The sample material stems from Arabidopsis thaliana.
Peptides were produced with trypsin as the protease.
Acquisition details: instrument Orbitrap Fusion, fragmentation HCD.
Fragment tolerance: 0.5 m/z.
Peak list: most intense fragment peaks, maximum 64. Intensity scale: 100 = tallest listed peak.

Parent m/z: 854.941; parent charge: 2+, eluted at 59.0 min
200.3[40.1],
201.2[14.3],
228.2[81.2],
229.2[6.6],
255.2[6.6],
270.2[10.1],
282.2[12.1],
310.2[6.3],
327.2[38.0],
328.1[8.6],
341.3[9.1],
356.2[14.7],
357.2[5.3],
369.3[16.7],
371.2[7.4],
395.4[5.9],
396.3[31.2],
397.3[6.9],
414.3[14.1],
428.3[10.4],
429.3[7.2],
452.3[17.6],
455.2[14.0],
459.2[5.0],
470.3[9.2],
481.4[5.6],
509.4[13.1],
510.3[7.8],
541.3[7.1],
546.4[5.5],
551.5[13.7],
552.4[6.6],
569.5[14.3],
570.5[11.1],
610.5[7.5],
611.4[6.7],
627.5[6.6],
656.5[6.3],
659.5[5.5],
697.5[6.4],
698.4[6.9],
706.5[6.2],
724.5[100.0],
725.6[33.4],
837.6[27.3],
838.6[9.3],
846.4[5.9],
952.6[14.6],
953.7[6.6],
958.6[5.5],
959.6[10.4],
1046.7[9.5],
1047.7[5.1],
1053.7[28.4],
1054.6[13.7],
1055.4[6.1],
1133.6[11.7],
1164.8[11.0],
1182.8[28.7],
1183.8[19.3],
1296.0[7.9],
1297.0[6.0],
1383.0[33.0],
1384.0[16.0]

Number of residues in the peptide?
It has 16 residues.

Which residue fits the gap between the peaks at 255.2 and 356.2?
Difference 101.0, in line with threonine (T) (residue mass 101.0).

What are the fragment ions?
| m/z | ion |
|---|---|
| 255.2 | y2 |
| 356.2 | y3 |
| 455.2 | y4 |
| 627.5 | y6 |
| 724.5 | y7 |
| 837.6 | y8 |
| 952.6 | y9 |
| 1053.7 | y10 |
| 1182.8 | y11 |
| 1383.0 | y13 |
| 228.2 | b2 |
| 327.2 | b3 |
| 414.3 | b4 |
| 656.5 | b6 |
| 610.5 | y6-NH3 |
| 706.5 | y7-H2O |
| 310.2 | b3-NH3 |
| 396.3 | b4-H2O |
| 509.4 | b5-H2O |
| 200.3 | a2 |
| 725.6 | y7 isotope |
| 838.6 | y8 isotope |
| 953.7 | y9 isotope |
| 1054.6 | y10 isotope |
| 1183.8 | y11 isotope |
| 1384.0 | y13 isotope |

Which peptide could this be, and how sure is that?
#1 NIVSIETDLPGDVTVH: 0.99

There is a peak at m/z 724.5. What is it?
The ion at m/z 724.5 is y7, corresponding to the last 7 residues (PGDVTVH), charge 1+.